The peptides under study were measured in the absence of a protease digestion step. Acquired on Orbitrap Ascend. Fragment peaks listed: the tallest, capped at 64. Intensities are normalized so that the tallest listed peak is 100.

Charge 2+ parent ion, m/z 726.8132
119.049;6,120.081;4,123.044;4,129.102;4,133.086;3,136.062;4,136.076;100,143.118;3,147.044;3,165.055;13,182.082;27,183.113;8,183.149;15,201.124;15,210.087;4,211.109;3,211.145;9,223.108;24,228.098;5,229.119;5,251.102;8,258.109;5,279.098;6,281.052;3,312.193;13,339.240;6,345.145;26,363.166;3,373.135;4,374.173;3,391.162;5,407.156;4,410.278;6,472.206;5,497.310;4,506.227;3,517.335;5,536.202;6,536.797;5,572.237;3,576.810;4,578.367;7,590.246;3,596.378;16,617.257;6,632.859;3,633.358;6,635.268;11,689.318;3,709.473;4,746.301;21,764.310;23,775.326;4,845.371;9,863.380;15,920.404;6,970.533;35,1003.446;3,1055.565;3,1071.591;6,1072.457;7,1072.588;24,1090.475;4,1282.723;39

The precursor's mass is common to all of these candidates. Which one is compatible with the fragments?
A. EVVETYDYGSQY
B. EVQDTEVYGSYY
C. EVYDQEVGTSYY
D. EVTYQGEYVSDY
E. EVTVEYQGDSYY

EVYDQEVGTSYY, choice C.

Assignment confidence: 0.99
Annotated peaks:
182.082 y1
345.145 y2
590.246 y5
689.318 y6
229.119 b2
635.268 b5
764.310 b6
863.380 b7
920.404 b8
572.237 y5-H2O
211.109 b2-H2O
374.173 b3-H2O
617.257 b5-H2O
746.301 b6-H2O
845.371 b7-H2O
1003.446 b9-H2O
1090.475 b10-H2O
201.124 a2
223.108 int SY-CO
251.102 int SY
258.109 int QE
279.098 int YD
373.135 int DQE
407.156 int YDQ
472.206 int DQEV
506.227 int VYDQ
536.202 int YDQE
136.076 immonium Y